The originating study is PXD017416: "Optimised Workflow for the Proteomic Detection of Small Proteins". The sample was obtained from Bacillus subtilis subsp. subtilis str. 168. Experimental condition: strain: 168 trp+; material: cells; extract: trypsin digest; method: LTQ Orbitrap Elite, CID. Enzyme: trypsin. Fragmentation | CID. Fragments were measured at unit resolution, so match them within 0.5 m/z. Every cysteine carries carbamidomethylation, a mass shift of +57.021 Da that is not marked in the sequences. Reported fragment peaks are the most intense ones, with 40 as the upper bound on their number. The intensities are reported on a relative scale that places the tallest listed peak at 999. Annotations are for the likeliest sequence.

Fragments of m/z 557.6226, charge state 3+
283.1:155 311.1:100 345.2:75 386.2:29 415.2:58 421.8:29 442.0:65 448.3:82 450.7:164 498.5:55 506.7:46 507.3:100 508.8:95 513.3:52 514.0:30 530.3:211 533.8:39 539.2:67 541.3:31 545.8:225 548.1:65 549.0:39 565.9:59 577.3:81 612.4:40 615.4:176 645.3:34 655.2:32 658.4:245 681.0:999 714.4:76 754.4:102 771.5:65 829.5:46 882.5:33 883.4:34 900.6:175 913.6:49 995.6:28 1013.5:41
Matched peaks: 345.2: y3, 530.3: y5, 658.4: y6, 771.5: y7, 386.2: y7^2+, 421.8: y8^2+, 913.6: y9, 645.3: b6, 829.5: b8, 415.2: b8^2+, 900.6: b9, 450.7: b9^2+, 1013.5: b10, 507.3: b10^2+, 714.4: b14^2+, 448.3: y9-H2O^2+, 882.5: b9-H2O, 883.4: b9-NH3, 995.6: b10-H2O, 498.5: b10-H2O^2+
Best candidate: QAAENMLAAIQGQTPK, 0.50; else QAAENMIAAIQGQTPK, 0.50
Leucine and isoleucine cannot be told apart here.
Neutral mass: 1669.846 Da